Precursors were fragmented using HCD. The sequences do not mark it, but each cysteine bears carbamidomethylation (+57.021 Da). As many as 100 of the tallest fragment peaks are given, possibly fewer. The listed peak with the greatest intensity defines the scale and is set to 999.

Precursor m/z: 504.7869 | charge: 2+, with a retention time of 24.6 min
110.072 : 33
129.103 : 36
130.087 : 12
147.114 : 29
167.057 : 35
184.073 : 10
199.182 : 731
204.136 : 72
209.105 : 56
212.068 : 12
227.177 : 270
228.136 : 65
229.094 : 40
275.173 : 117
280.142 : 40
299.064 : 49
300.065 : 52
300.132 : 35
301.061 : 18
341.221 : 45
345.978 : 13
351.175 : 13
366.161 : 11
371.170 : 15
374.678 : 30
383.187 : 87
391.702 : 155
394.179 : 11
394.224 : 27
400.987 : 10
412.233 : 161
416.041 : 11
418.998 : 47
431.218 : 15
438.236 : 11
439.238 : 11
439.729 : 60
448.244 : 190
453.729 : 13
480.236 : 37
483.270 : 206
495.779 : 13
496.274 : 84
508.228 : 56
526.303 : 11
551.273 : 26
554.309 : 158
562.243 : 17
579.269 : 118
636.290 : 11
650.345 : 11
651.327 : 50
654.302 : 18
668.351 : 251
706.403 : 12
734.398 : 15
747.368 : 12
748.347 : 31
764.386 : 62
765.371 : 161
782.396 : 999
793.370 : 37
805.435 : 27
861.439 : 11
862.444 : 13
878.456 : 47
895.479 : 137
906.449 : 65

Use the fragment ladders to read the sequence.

Precursor at m/z 504.7869 and 2+, hence neutral mass 1007.559 Da.

y series | from C-terminus | start H2O + H+ (19.018):
y1 147.114: +128.096 = K
y2 204.136: +57.022 = G
y3 275.173: +71.037 = A
y4 412.233: +137.060 = H
y5 483.270: +71.037 = A
y6 554.309: +71.039 = A
y7 668.351: +114.042 = N
y8 782.396: +114.045 = N
y9 895.479: +113.083 = L/I
Last y ion to whole peptide (MH+): 113.09 = L/I

Series: b; read from: N-terminus; start: a proton (1.007):
b2 227.177: +226.170 = maybe L/I + L/I
b3 341.221: +114.044 = N
b5 526.303: +185.082 = perhaps A + N, or G + Q (order unknown)
b7 734.398: +208.095 = perhaps A + H (order unknown)
b8 805.435: +71.037 = A
From the end of the b ladder to the whole peptide (MH+, less water): 185.12 = perhaps G + K (order unknown)

Result: LLNNAAHAGK, 1007.551 Da (calculated). The mass differences alone cannot distinguish L from I.

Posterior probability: 99%
Interpreted peaks: y8 at 782.396; a2 at 199.182; b2 at 227.177; y7 at 668.351; y5 at 483.270; y9++ at 448.244; y8-NH3 at 765.371; y4 at 412.233; y6 at 554.309; y8++ at 391.702; y9 at 895.479; y3 at 275.173; y8-NH3++ at 383.187; p-NH3++ at 496.274; y2 at 204.136; internal LN at 228.136; y9-NH3++ at 439.729; internal AH at 209.105; y7-NH3 at 651.327; y9-NH3 at 878.456; b3 at 341.221; internal NN at 229.094; internal AAH at 280.142; y1-H2O at 129.103; internal NNA at 300.132; Imm-H at 110.072; y1 at 147.114; y4-H2O at 394.224; b8 at 805.435; b7 at 734.398; internal NNAA at 371.170; p-H2O++ at 495.779; y1-NH3 at 130.087; a7 at 706.403; b5 at 526.303; b4-NH3 at 438.236